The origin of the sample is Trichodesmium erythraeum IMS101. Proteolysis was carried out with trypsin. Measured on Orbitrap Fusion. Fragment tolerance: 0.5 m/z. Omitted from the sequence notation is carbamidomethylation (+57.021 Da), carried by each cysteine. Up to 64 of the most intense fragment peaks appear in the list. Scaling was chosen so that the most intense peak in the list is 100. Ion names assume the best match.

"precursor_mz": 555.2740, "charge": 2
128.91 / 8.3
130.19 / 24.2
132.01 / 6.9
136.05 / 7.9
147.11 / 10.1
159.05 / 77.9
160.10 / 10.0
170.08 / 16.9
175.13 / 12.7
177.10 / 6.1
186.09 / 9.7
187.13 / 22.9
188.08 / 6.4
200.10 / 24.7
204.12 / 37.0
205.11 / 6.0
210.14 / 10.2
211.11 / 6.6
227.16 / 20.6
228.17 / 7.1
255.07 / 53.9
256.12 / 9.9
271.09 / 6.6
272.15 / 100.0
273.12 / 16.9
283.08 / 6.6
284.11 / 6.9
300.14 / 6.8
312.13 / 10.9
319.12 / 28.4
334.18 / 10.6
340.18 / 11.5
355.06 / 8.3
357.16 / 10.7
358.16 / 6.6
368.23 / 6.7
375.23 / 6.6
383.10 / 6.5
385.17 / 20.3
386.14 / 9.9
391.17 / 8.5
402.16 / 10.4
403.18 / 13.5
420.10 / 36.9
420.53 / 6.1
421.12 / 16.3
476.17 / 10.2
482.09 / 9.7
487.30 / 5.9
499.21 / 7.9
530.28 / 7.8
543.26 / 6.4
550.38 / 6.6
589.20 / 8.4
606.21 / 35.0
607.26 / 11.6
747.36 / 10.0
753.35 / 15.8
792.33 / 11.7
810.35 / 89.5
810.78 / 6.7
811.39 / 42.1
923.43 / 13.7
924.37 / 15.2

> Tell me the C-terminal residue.
Lysine (K).

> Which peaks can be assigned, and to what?
147.11 is y1, 186.09 is y2-H2O, 187.13 is y2-NH3, 204.12 is y2, 272.15 is a2, 283.08 is b2-NH3, 300.14 is b2, 319.12 is y3, 357.16 is b3, 368.23 is y6-H2O²⁺, 402.16 is y4-H2O, 403.18 is y4-NH3, 420.10 is y4, 589.20 is y5-NH3, 606.21 is y5, 607.26 is y5 iso1, 753.35 is y6, 792.33 is y7-H2O, 810.35 is y7, 923.43 is y8

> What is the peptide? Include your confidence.
WIGFWTDGK, secure, 99%

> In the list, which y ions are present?
y1, y2, y3, y4, y5, y6, y7 and y8.

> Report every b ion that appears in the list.
b2 and b3.

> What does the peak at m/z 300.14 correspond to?
m/z: 300.14 | Ion: b2 | Description: the first 2 residues (WI), charge 1+